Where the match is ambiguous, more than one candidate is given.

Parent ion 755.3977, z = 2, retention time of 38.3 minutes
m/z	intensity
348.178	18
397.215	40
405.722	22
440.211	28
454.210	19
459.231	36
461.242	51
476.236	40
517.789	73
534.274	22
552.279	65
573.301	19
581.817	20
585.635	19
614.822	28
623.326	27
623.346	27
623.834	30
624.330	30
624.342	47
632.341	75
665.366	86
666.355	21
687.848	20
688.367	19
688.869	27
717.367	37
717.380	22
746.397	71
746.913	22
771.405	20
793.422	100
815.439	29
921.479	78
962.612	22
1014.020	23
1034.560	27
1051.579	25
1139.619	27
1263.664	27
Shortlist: {"HLDSVLQQLQTEV": 0.99}
Mods: none
Calculated mass: 1508.7835 Da
Mass error: -1.7 ppm
Explained intensity: 65%
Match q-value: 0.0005
Protein match: Insulin-like growth factor-binding protein 6 (Igfbp6, P47880)
Location: 163-175
Precursor neutral mass: 1508.781 Da
Ion assignments: y3 at 348.178 | b7^2 at 397.215 | b8^2 at 461.242 | y4 at 476.236 | b9^2 at 517.789 | b5-18 at 534.274 | b5 at 552.279 | b10-17^2 at 573.301 | b10^2 at 581.817 | b11-18^2 at 623.326 | b11-17^2 at 623.834 | b11-17^2 M+1 at 624.330 | b11^2 at 632.341 | b6 at 665.366 | b12-18^2 at 687.848 | y6 at 717.380 | precursor-18^2 at 746.397 | b7 at 793.422 | b8 at 921.479 | b9 at 1034.560 | b11 at 1263.664

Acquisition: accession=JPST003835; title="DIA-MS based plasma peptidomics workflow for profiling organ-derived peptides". The material is from Mus musculus. Sample conditions: material: plasma; extract: endogenous peptide extract. The peptides were analyzed without enzymatic digestion. Data were collected on timsTOF HT.